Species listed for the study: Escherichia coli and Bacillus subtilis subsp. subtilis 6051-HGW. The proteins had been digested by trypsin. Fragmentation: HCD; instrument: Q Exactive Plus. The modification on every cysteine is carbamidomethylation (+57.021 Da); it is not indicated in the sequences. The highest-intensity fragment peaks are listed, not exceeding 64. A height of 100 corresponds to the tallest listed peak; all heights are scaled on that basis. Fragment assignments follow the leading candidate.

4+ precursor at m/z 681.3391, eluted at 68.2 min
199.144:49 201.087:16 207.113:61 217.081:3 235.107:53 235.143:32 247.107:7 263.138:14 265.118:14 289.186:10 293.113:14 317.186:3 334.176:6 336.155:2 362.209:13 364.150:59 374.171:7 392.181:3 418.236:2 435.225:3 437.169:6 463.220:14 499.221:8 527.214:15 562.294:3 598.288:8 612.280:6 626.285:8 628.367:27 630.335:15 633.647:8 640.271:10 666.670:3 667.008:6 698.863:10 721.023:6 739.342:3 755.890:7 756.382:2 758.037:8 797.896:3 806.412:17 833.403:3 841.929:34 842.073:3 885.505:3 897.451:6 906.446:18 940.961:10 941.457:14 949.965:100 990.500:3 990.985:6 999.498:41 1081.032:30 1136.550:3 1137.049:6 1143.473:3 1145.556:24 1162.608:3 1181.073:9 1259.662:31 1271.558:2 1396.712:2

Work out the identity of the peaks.
b(2)+ at 199.14 | internal-AE at 201.09 | internal-YA-CO at 207.11 | internal-SE at 217.08 | internal-YA at 235.11 | internal-VY-CO at 235.14 | internal-VY at 263.14 | internal-EY-CO at 265.12 | y(3)+ at 289.19 | internal-EY at 293.11 | internal-VYA at 334.18 | b(3)+ at 362.21 | internal-YAE at 364.15 | internal-EYV-H2O at 374.17 | internal-EYV at 392.18 | internal-VYAE at 463.22 | internal-YAEY at 527.21 | b(5)+ at 562.29 | y(6)+ at 628.37 | y(11)++ at 630.34 | y(17)+++ at 633.65 | y(18)+++ at 666.67 | y(18)+++ isotope at 667.01 | y(12)++ at 698.86 | y(19)+++ at 721.02 | y(13)++ at 755.89 | y(14)-NH3++ at 797.90 | y(14)++ at 806.41 | y(15)++ at 841.93 | y(22)+++ at 842.07 | y(8)+ at 885.51 | y(16)-H2O++ at 897.45 | y(16)++ at 906.45 | y(17)-H2O++ at 940.96 | y(17)-NH3++ at 941.46 | y(17)++ at 949.97 | y(18)-H2O++ at 990.50 | y(18)-NH3++ at 990.99 | y(18)++ at 999.50 | y(19)++ at 1081.03 | y(20)-H2O++ at 1136.55 | y(20)-NH3++ at 1137.05 | y(20)++ at 1145.56 | y(10)+ at 1162.61 | y(21)++ at 1181.07 | y(11)+ at 1259.66 | y(12)+ at 1396.71

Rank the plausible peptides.
VVYAEYVSEATNHPNYEKPIEAAK
Confidence in the match: 0.99

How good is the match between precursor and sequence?
Using the theoretical m/z of 681.3394, one obtains an error of -0.5 ppm.

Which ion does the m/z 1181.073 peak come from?
m/z 1181.073 is due to y(21)++, that is, the last 21 residues (AEYVSEATNHPNYEKPIEAAK), charge 2+.